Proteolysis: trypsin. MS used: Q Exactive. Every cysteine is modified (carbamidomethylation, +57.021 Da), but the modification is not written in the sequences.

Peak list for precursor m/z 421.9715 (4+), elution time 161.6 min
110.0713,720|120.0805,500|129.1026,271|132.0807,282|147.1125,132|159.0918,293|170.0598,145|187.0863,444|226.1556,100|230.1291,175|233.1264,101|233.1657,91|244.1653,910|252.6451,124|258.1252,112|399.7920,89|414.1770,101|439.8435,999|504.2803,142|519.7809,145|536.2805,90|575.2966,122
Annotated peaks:
147.1125 y1 +K
244.1653 y2 +P
504.2803 y4 +PY
252.6451 y4++
519.7809 y8++
258.1252 b2 +AW
129.1026 y1-H2O
226.1556 y2-H2O
575.2966 y9-H2O++
230.1291 a2
414.1770 int. FEH
110.0713 imm. H
120.0805 imm. F
159.0918 imm. W
Interpretation: AWLFEHFLHPYPK - 0.90
Calculated mass: 1683.8562 Da
Precursor error: +0.4 ppm
Cleavages seen: 5 of 12